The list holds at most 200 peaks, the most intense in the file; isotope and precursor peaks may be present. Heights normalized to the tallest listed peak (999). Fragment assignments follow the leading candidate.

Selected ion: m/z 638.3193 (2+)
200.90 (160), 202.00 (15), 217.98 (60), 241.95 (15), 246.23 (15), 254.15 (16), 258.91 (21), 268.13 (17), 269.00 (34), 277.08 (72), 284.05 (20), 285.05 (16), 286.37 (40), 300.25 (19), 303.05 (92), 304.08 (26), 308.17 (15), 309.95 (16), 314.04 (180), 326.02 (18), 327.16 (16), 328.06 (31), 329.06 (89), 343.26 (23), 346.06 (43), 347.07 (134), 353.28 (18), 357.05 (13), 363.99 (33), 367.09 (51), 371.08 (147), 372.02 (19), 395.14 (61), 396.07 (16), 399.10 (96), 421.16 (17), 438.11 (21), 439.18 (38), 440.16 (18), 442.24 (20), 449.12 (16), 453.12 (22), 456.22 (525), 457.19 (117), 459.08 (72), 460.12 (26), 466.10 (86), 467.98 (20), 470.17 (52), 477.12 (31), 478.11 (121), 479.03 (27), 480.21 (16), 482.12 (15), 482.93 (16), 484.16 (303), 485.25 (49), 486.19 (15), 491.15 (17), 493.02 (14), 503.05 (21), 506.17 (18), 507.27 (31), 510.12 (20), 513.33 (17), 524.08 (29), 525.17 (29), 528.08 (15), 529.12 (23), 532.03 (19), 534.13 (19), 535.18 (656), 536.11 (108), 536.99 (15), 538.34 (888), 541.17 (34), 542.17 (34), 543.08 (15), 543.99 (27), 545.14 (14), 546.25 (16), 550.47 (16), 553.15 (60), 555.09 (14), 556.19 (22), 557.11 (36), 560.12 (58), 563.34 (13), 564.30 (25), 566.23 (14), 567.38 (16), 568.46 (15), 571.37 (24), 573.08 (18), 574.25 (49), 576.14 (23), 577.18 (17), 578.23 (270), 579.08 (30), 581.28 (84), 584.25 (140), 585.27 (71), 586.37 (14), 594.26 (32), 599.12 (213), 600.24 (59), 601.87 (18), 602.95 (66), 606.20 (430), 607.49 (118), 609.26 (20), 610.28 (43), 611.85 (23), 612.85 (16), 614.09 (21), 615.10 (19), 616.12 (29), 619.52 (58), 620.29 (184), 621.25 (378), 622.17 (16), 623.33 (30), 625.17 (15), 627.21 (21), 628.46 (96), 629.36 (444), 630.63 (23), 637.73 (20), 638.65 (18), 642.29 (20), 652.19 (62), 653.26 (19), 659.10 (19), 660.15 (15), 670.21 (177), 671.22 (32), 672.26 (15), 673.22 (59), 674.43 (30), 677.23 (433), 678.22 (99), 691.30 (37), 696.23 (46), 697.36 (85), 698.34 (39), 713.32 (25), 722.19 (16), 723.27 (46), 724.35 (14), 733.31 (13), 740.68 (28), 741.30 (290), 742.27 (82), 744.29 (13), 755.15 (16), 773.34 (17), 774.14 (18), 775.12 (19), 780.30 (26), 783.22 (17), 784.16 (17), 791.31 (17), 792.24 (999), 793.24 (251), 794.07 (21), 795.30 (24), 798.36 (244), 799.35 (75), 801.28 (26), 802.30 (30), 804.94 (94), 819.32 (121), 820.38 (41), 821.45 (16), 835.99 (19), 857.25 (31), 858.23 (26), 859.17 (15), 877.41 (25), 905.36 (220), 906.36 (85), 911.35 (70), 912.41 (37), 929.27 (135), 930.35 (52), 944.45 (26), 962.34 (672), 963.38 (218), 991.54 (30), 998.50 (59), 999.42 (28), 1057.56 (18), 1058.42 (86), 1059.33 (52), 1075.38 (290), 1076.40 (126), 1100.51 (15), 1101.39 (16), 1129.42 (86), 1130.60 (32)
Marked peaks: 200.90 b2; 217.98 y2; 314.04 b3; 329.06 y3-H2O; 347.07 y3; 371.08 b4; 372.02 b4 isotope; 456.22 a5; 466.10 b5-H2O; 478.11 y4; 479.03 y4 isotope; 484.16 b5; 485.25 b5 isotope; 535.18 y5; 536.11 y5 isotope; 538.34 y11++; 581.28 b6-H2O; 599.12 b6; 600.24 b6 isotope; 606.20 y6; 629.36 parent-H2O++; 652.19 b7-H2O; 653.26 b7-H2O isotope; 670.21 b7; 671.22 b7 isotope; 677.23 y7; 678.22 y7 isotope; 723.27 b8-H2O; 724.35 b8-H2O isotope; 741.30 b8; 742.27 b8 isotope; 780.30 b9-H2O; 792.24 y8; 793.24 y8 isotope; 798.36 b9; 799.35 b9 isotope; 905.36 y9; 906.36 y9 isotope; 911.35 b10-H2O; 912.41 b10-H2O isotope; 929.27 b10; 930.35 b10 isotope; 962.34 y10; 963.38 y10 isotope; 1058.42 b11; 1059.33 b11 isotope; 1075.38 y11; 1076.40 y11 isotope; 1129.42 b12; 1130.60 b12 isotope
Best match: AELGLDAAGMEAK (almost certain)
Mods: none
Molecular formula: C53H90N14O20S
Monoisotopic mass: 1274.6177 Da
Share of listed intensity explained: 65%
Bonds covered: 11 of 12
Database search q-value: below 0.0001
Protein match: 1-deoxy-D-xylulose-5-phosphate synthase (dxs, Q8XE76)
Residues: 602-614
Taxon: Escherichia coli
Residues whose order the peaks leave open: A1-E2

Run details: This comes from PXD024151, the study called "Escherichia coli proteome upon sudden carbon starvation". Sample organism: Escherichia coli. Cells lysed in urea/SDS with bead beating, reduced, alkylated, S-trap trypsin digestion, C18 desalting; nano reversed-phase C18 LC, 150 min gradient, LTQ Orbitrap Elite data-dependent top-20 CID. Protein cleavage by trypsin. Precursors were fragmented using CID; instrument: LTQ Orbitrap Elite. Expect fragment mass errors of up to 0.5 m/z.